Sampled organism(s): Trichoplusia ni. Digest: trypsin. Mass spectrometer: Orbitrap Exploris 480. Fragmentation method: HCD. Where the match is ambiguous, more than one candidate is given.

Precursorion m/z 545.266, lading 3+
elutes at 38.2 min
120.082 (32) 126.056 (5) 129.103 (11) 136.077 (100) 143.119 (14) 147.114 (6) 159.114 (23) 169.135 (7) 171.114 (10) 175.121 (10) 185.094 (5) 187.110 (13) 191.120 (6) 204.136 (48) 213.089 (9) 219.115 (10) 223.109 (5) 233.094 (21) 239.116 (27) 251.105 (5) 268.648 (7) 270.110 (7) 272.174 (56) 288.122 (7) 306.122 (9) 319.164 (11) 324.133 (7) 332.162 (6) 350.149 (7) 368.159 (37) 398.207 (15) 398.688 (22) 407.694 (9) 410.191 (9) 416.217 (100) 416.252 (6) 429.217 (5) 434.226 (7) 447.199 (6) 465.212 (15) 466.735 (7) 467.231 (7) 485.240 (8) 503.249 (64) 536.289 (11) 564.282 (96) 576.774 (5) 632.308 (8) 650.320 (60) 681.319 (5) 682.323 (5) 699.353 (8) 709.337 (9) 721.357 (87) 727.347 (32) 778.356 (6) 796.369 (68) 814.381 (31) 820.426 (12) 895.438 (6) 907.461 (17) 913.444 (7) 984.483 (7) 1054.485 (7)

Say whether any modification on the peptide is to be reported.
No reportable modification.

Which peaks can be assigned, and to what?
147.114 is y1 +K, 204.136 is y2 +G, 319.164 is y3 +D, 416.217 is y4 +P, 503.249 is y5 +S, 650.320 is y6 +F, 721.357 is y7 +A, 820.426 is y8 +V, 907.461 is y9 +S, 239.116 is b2 +HT, 368.159 is b3 +E, 465.212 is b4 +P, 564.282 is b5 +V, 727.347 is b6 +Y, 814.381 is b7 +S, 407.694 is b7(2+), 913.444 is b8 +V, 984.483 is b9 +A, 129.103 is y1-18, 187.110 is y2-17, 398.207 is y4-18, 485.240 is y5-18, 632.308 is y6-18, 350.149 is b3-18, 447.199 is b4-18, 709.337 is b6-18, 796.369 is b7-18, 398.688 is b7-18(2+), 895.438 is b8-18, 536.289 is a5, 699.353 is a6, 143.119 is VA-28 internal, 171.114 is VA internal, 185.094 is SP internal, 191.120 is AF-28 internal, 213.089 is PD internal, 219.115 is AF internal, 223.109 is YS-28 internal, 233.094 is YS-18 internal, 251.105 is YS internal, 270.110 is PDG internal, 332.162 is FSP internal, 120.082 is immonium F, 136.077 is immonium Y

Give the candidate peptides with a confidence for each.
  HTEPVYSVAFSPDGK (almost certain, 99%)

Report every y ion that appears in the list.
y1, y2, y3, y4, y5, y6, y7, y8 and y9.

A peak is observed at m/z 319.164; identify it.
Peak at m/z 319.164, assigned y3: the last 3 residues (DGK), charge 1+.

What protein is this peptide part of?
F-box-like/WD repeat-containing protein TBL1XR1 (LOC113492719, A0A7E5VCX7), residues 432 to 446.